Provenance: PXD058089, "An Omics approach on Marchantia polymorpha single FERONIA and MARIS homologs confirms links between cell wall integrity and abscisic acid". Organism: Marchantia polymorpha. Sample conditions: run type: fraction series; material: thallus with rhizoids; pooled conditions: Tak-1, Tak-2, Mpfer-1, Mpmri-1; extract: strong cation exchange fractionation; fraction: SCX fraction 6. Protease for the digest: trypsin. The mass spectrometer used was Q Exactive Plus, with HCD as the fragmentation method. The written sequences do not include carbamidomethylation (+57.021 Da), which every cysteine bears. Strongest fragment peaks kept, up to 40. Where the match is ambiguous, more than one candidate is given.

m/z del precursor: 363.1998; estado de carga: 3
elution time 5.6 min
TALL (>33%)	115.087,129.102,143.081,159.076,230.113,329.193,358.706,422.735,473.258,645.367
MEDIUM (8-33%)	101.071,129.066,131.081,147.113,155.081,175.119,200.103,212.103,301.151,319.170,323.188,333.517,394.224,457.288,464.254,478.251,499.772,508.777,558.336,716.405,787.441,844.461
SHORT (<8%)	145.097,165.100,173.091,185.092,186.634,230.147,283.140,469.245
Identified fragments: y1 +R = 175.12, y3 +PG = 329.19, y3++ = 165.10, y4 +K = 457.29, y5 +T = 558.34, y6 +S = 645.37, y6++ = 323.19, y7 +A = 716.41, y7++ = 358.71, y8 +A = 787.44, y8++ = 394.22, y9 +G = 844.46, y9++ = 422.74, y10++ +T = 473.26, y11++ +A = 508.78, b2 +AA = 143.08, b4 +TG = 301.15, y10-H2O++ = 464.25, y11-H2O++ = 499.77, b4-H2O = 283.14, a2 = 115.09, internal GA-CO = 101.07, internal GA = 129.07, internal TG-CO = 131.08, internal AT-CO = 145.10, internal PG = 155.08, internal TG = 159.08, internal AT = 173.09, internal GAA = 200.10, internal ATG-H2O = 212.10, internal ATG = 230.11, internal TK = 230.15
Likeliest peptide: AATGAASTKPGR
Estimated probability: 99%
Chemical formula: C44H78N16O16
Theoretical neutral mass: 1086.5782 Da
Precursor mass error: -0.6 ppm
Backbone bonds with an ion: 10 of 11
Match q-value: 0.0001
Precursor neutral mass: 1086.578 Da
Order not fixed by the main ion series: P10-G11